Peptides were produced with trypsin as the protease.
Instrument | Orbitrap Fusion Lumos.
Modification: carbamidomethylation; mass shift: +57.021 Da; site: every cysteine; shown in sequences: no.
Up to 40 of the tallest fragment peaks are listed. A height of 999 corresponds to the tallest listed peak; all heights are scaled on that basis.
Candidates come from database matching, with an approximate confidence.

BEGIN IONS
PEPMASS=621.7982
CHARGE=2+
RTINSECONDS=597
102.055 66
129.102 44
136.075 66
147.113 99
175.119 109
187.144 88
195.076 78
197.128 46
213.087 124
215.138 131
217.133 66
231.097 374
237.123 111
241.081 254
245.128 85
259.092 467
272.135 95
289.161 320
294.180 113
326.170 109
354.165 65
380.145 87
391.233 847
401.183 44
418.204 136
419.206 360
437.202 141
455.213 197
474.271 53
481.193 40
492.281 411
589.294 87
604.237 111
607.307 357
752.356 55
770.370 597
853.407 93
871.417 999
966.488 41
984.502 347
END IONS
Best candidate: EEITYDTPFK (secure, 99%)
PTMs: none
Formula: C57H83N11O20
Theoretical neutral mass: 1241.5816 Da
Mass error: +0.2 ppm
Explained intensity: 78%
Bond coverage: 8 of 9
Order not fixed by the main ion series: none
Ions assigned: 102.055 is a1+, 129.102 is y1-H2O+, 136.075 is immonium Y, 147.113 is y1+, 187.144 is int(IT-CO), 197.128 is int(IT-H2O), 215.138 is int(IT), 217.133 is int(PF-CO), 231.097 is a2+, 241.081 is b2-H2O+, 245.128 is int(PF), 259.092 is b2+, 294.180 is y2+, 354.165 is b3-H2O+, 380.145 is int(TYD), 391.233 is y3+, 455.213 is b4-H2O+, 474.271 is y4-H2O+, 481.193 is int(TYDT), 492.281 is y4+, 589.294 is y5-H2O+, 607.307 is y5+, 752.356 is y6-H2O+, 770.370 is y6+, 853.407 is y7-H2O+, 871.417 is y7+, 966.488 is y8-H2O+, 984.502 is y8+